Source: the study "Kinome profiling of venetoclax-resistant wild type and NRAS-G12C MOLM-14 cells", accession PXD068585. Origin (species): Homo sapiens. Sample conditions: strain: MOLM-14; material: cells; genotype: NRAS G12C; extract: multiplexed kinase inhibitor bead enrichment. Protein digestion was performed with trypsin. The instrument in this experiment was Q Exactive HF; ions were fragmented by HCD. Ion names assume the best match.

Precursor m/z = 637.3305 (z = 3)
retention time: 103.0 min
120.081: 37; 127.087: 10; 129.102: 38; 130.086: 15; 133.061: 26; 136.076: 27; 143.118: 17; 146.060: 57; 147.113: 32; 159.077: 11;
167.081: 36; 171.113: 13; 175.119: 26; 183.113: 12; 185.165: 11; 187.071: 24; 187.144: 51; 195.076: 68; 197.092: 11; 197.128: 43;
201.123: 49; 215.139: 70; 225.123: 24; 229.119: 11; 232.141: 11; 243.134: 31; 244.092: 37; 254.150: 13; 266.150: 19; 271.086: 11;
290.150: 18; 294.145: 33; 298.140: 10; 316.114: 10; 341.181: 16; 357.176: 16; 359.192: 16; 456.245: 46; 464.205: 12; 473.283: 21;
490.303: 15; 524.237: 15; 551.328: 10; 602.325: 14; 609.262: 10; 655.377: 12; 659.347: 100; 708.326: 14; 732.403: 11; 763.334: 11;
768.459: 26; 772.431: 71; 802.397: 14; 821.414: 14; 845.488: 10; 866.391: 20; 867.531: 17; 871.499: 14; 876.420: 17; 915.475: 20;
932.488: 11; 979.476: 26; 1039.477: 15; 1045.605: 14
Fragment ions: {"y1 +R": 175.119, "y2 +G": 232.141, "y4 +QI": 473.283, "y5 +E": 602.325, "y6 +G": 659.347, "y7 +L": 772.431, "y8 +V": 871.499, "b8": 1039.477, "a2": 290.150}
Interpretation: W(+31.99)VLNHEDLVLGEQIGR
Assignment confidence: less likely
Neutral mass: 1908.970 Da